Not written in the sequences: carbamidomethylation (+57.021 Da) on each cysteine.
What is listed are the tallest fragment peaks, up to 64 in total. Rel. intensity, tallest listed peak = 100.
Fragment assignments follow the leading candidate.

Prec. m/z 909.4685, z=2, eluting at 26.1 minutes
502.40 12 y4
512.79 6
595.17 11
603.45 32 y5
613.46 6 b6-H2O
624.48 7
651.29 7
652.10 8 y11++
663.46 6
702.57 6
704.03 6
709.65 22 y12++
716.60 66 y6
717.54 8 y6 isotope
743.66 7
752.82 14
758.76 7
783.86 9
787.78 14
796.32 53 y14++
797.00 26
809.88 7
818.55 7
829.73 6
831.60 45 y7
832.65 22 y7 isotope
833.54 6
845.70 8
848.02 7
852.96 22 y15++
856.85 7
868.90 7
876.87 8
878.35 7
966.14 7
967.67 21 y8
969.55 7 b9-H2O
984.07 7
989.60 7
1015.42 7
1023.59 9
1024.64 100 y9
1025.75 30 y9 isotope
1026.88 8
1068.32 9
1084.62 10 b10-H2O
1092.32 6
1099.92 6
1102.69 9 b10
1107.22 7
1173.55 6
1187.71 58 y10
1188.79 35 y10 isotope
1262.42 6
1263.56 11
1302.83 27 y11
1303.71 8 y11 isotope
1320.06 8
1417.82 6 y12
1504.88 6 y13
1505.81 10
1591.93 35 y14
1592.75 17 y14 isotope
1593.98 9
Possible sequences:
1. ILSSDDYGK(+8.01)DLTSVMR(+10.01) [99%]
Precursor mass error: +12.6 ppm; Backbone bonds with an ion: 12 of 15; Species: Mus musculus

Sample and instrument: This sample is of Mus musculus origin. Sample details: material: embryonic stem cells; silac mix: empty vector IP (light) vs Tet1 FLAG IP (heavy). For digestion, trypsin was used. MS2 spectra: CID, acquired on LTQ Orbitrap Velos. Low-resolution MS/MS; allow 0.5 m/z on fragment masses.